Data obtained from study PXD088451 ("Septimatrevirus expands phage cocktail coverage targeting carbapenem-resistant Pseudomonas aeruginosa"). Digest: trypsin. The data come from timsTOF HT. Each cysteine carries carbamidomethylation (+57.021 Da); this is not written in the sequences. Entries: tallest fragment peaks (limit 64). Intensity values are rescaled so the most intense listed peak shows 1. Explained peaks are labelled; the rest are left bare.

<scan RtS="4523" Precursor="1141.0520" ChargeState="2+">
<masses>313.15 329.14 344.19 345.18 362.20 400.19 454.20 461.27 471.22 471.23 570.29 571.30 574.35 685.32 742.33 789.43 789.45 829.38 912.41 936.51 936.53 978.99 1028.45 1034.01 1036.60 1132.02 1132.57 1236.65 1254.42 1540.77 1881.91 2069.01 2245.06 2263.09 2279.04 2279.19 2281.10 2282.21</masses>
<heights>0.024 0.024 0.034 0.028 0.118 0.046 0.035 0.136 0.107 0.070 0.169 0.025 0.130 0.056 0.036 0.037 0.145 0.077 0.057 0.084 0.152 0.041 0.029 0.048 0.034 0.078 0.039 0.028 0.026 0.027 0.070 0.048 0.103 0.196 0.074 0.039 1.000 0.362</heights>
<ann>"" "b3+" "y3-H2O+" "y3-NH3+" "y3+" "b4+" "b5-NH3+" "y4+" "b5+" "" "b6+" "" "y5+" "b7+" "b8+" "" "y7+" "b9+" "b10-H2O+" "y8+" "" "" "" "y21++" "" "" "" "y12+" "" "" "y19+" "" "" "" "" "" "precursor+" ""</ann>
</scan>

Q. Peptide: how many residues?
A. A total of 23 residues.

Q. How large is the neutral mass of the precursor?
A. Mass (neutral) 2280.089 Da, computed as (m/z − 1.00728) × 2.

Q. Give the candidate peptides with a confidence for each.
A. DVNAAVDGSTDGGSVFSQLVQSK, probability 99%